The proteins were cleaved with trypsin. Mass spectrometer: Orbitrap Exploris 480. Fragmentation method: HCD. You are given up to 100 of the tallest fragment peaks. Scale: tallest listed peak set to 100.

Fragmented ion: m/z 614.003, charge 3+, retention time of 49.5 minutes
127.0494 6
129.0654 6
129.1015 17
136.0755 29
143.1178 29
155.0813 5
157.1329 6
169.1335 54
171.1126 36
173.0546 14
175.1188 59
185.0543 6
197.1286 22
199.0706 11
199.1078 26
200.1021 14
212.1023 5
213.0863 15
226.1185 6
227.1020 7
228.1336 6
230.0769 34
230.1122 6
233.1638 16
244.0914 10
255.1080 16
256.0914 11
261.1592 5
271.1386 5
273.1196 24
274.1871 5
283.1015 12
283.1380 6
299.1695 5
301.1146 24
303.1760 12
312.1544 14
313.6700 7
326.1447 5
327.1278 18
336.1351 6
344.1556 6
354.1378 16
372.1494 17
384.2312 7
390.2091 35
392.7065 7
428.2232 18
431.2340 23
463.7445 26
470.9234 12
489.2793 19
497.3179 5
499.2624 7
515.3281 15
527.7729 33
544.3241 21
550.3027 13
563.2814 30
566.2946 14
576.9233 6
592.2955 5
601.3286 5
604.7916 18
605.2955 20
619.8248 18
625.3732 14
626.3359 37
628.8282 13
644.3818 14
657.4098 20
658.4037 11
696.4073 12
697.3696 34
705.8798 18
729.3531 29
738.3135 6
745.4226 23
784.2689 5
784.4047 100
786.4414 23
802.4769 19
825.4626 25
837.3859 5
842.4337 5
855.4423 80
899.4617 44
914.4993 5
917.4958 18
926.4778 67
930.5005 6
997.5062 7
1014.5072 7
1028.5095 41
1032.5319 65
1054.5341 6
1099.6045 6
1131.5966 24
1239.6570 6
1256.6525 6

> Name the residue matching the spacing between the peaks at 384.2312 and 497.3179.
Here the gap is 113.0867, a match for leucine or isoleucine (L/I) with its residue mass of 113.0841.

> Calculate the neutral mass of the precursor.
1838.987 Da, calculated as (m/z − 1.00728) × 3.

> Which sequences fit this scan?
- RVQLQAETQELIQQR | 0.99

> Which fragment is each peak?
175.12 = y1, 303.18 = y2, 431.23 = y3, 544.32 = y4, 657.41 = y5, 786.44 = y6, 914.50 = y7, 384.23 = b3, 497.32 = b4, 625.37 = b5, 696.41 = b6, 825.46 = b7, 527.77 = b9++, 592.30 = b10++, 499.26 = y8-H2O++, 784.40 = y13-NH3++
Apparently also in the isolation window: TPEGLYYIDR, charge 2, m/z 613.81; its peaks: 199.11 = b2, 566.29 = y4, 729.35 = y5, 842.43 = y6, 899.46 = y7